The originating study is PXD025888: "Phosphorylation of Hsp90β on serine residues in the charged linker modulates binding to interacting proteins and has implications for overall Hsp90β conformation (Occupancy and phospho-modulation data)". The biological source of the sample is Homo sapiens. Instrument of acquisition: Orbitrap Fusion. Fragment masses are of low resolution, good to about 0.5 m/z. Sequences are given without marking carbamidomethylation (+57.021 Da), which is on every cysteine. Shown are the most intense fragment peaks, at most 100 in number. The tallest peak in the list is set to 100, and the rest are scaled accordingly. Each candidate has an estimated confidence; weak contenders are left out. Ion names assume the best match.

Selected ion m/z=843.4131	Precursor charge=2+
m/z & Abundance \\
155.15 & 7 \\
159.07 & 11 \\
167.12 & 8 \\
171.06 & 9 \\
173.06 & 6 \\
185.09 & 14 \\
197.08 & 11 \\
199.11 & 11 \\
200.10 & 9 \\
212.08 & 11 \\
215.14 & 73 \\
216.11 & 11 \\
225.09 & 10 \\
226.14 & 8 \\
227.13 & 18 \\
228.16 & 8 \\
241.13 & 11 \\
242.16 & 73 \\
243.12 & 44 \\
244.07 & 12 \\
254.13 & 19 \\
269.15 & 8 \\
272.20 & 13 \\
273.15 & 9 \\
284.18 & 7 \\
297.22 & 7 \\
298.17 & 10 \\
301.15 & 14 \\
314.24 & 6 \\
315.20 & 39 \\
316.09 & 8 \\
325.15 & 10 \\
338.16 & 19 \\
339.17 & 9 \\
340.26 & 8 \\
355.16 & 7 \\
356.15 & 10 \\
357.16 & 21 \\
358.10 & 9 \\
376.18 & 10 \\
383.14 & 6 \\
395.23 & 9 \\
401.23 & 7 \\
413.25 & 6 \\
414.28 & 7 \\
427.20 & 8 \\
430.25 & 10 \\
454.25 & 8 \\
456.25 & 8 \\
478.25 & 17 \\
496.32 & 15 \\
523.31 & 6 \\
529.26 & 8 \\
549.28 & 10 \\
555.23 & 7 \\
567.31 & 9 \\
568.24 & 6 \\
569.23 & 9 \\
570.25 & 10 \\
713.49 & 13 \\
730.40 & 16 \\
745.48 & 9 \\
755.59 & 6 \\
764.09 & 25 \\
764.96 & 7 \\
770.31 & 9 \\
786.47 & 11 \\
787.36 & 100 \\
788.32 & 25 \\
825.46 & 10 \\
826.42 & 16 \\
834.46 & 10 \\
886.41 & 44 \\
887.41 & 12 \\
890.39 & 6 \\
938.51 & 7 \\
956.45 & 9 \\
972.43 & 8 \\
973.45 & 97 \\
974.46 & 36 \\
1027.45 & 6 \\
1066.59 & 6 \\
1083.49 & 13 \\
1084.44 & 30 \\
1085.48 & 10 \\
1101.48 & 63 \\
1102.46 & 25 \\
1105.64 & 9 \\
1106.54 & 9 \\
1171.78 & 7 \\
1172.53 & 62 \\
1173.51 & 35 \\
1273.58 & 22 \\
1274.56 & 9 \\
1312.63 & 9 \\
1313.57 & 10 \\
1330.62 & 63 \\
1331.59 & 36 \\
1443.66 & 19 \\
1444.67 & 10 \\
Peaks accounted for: 787.36 [y7+]; 973.45 [y9+]; 242.16 [y2+]; 215.14 [a2+]; 1101.48 [y10+]; 1330.62 [y13+]; 1172.53 [y11+]; 886.41 [y8+]; 1331.59 [y13+ M+1]; 974.46 [y9+ M+1]; 1173.51 [y11+ M+1]; 1084.44 [y10-NH3+]; 1102.46 [y10+ M+1]; 788.32 [y7+ M+1]; 1273.58 [y12+]; 357.16 [y3+]; 338.16 [b3-H2O+]; 1443.66 [y14+]; 730.40 [y6+]; 496.32 [b5-H2O+]; 185.09 [y1+]; 713.49 [b7+ or y14-H2O++]; 1083.49 [y10-H2O+]; 887.41 [y8+ M+1]; 356.15 [b3+]; 225.09 [b2-H2O+ or y2-NH3+]; 570.25 [y5+]; 834.46 [precursor-H2O++]; 1085.48 [y10-NH3+ M+1]; 1313.57 [y13-NH3+]; 567.31 [b6-H2O+]; 1312.63 [b13-NH3+ or y13-H2O+]; 956.45 [b10+ or y9-NH3+]; 770.31 [y7-NH3+]; 1274.56 [y12+ M+1]; 395.23 [b4-H2O+]; 167.12 [y1-H2O+]; 456.25 [y4+]; 938.51 [b10-H2O+]; 413.25 [b4+]
Matches:
  EILGTAQSVGCNVDGR[Label:13C(6)15N(4)] | very strong, 99%
Mods: a heavy SILAC label on R16; Theoretical neutral mass: 1684.8078 Da; Bond coverage: 14 of 15; Measured neutral mass: 1684.812 Da